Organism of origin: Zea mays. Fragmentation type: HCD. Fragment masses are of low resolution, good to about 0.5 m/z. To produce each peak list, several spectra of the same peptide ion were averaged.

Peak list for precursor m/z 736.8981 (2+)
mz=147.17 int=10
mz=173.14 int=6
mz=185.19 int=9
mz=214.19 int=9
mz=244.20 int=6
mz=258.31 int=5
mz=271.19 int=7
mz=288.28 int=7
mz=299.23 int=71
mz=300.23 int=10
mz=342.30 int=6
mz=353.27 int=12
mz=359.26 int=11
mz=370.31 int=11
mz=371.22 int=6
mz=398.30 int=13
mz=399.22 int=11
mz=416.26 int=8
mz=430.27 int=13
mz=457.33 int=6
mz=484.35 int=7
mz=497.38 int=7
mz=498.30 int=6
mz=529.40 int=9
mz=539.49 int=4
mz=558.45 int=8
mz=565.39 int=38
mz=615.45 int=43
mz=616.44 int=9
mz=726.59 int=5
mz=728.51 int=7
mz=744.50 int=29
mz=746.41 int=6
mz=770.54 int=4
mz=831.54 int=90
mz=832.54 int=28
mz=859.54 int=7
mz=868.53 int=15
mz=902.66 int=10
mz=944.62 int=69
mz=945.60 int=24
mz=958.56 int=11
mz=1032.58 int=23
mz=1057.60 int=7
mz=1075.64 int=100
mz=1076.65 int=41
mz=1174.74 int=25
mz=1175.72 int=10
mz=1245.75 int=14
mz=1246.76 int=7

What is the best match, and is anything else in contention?
LNAVMLSEGAGAAIR, 99%

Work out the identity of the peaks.
288.28 = y2 | 359.26 = y3 | 430.27 = y4 | 558.45 = y6 | 615.45 = y7 | 744.50 = y8 | 831.54 = y9 | 416.26 = y9^2 | 944.62 = y10 | 1075.64 = y11 | 1174.74 = y12 | 1245.75 = y13 | 299.23 = b3 | 398.30 = b4 | 529.40 = b5 | 342.30 = y3-NH3 | 726.59 = y8-H2O | 1057.60 = y11-H2O | 370.31 = a4 | 958.56 = a10 | 616.44 = y7+i | 832.54 = y9+i | 945.60 = y10+i | 1076.65 = y11+i | 1175.72 = y12+i | 1246.76 = y13+i

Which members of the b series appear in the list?
b3, b4 and b5.

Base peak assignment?
The ion at m/z 1075.64 is y11, corresponding to the last 11 residues (MLSEGAGAAIR), charge 1+.

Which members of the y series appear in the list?
y2, y3, y4, y6, y7, y8, y9, y10, y11, y12 and y13.